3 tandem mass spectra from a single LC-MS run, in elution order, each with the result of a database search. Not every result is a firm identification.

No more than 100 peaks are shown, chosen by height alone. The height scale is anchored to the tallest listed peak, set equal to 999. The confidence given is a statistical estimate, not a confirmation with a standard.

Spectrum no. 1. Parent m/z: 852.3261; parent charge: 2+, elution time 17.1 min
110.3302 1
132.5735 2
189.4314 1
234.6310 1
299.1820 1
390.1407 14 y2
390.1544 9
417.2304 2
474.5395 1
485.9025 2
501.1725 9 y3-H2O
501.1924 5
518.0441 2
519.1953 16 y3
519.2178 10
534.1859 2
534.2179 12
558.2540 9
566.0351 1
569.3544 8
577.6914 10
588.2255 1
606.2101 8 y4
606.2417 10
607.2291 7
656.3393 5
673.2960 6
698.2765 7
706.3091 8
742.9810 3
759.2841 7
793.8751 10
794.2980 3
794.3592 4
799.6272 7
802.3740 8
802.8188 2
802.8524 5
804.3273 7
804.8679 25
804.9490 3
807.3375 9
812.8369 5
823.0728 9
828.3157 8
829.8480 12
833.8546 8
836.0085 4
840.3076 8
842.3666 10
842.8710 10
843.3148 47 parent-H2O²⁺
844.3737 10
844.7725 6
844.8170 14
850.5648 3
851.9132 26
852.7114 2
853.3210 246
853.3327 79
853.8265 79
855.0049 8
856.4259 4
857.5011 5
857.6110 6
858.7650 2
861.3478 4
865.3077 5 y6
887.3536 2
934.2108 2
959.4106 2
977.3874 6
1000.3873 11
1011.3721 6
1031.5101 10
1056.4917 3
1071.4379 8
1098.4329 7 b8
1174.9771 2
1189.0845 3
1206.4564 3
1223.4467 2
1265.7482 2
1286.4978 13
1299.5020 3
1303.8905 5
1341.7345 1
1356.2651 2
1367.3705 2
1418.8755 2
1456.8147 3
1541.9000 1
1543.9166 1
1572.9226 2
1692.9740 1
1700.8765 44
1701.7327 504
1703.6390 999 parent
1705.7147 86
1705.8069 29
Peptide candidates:
- RFC[Carbamidomethyl]C[Carbamidomethyl]QSC[Carbamidomethyl]VSEY[Phospho]K, probability 55%
Precursor neutral mass: 1702.638 Da

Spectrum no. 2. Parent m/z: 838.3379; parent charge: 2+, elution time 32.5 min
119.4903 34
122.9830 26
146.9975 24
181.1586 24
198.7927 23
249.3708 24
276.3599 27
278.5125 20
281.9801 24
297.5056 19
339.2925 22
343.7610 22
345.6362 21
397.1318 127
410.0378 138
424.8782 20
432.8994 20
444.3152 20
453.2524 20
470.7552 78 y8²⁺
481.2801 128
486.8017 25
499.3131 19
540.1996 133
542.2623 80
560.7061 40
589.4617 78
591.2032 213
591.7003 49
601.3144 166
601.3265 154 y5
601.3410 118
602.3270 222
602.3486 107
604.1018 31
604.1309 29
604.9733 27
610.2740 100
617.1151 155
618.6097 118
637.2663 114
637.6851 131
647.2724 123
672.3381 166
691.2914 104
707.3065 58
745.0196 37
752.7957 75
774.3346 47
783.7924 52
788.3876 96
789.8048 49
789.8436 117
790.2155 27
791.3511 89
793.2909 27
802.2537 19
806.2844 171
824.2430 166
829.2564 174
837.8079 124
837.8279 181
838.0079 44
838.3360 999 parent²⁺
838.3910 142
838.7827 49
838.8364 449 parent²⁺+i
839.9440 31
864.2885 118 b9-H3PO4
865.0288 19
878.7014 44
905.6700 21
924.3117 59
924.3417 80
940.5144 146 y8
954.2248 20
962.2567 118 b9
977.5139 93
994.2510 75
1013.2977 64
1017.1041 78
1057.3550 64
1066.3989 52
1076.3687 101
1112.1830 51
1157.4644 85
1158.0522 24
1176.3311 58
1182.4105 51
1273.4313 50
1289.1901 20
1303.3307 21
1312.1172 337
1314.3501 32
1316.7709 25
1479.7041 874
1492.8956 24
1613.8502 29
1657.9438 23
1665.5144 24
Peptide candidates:
- ATGDGS[Phospho]S[Phospho]PELPSLER, probability 30%
- AT[Phospho]GDGSS[Phospho]PELPSLER, probability 20%
- AT[Phospho]GDGS[Phospho]SPELPSLER, probability 10%
The doubt is over which residue is modified.
Precursor neutral mass: 1674.661 Da

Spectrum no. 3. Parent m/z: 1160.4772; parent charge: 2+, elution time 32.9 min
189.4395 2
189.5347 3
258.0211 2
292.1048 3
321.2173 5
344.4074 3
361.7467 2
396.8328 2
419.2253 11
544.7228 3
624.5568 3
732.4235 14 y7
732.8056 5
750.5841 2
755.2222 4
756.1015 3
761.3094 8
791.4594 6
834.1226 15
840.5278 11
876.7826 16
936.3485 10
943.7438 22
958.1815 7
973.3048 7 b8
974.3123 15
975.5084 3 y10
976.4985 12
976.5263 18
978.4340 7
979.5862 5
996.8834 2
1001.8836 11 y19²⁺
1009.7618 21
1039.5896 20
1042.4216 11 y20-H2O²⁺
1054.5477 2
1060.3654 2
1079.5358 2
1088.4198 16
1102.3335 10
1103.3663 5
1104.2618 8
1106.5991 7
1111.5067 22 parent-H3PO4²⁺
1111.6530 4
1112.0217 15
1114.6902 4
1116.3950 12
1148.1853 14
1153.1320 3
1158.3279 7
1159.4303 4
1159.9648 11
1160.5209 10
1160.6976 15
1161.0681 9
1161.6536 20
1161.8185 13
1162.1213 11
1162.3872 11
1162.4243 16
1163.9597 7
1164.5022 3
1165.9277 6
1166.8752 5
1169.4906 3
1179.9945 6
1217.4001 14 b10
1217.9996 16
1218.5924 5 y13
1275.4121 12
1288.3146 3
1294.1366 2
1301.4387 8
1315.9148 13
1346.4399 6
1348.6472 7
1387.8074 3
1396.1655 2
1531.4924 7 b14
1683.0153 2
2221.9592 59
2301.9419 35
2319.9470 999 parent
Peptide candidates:
- AFVEDS[Phospho]EDEDGAGEGGSSLLQK, probability 55%
Precursor neutral mass: 2318.940 Da

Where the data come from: Organism: Homo sapiens. Sample conditions: strain: HEK293T; material: cell lysate; extract: TiO2 phosphopeptide enrichment. The proteins were cleaved with trypsin.